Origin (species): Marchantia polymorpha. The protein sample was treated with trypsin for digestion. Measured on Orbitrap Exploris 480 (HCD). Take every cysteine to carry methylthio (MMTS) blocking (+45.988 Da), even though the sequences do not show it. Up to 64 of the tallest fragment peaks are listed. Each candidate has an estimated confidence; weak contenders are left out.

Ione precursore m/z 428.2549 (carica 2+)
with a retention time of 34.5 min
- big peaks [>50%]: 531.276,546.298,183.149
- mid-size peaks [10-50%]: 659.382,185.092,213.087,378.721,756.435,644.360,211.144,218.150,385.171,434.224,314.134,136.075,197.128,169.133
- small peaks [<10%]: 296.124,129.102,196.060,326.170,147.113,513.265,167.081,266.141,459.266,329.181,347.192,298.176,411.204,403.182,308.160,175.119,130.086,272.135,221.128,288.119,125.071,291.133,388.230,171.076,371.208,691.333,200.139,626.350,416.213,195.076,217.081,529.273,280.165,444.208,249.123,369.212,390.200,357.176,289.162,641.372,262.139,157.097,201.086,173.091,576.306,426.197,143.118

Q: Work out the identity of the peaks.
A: 175.12 y1; 289.16 y2; 388.23 y3; 459.27 y4; 546.30 y5; 659.38 y6; 756.44 y7; 378.72 y7^2; 197.13 b2; 272.14 y2-NH3; 529.27 y5-NH3; 641.37 y6-H2O; 169.13 a2; 280.17 internal PIS-H2O; 298.18 internal PIS; 369.21 internal PISA

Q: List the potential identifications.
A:
#1 VPISAVNR | 0.99
Probably co-isolated: DPLPSEAK [z=2] - 147.11 y1; 213.09 b2; 218.15 y2; 326.17 b3; 347.19 y3; 434.22 y4; 531.28 y5; 644.36 y6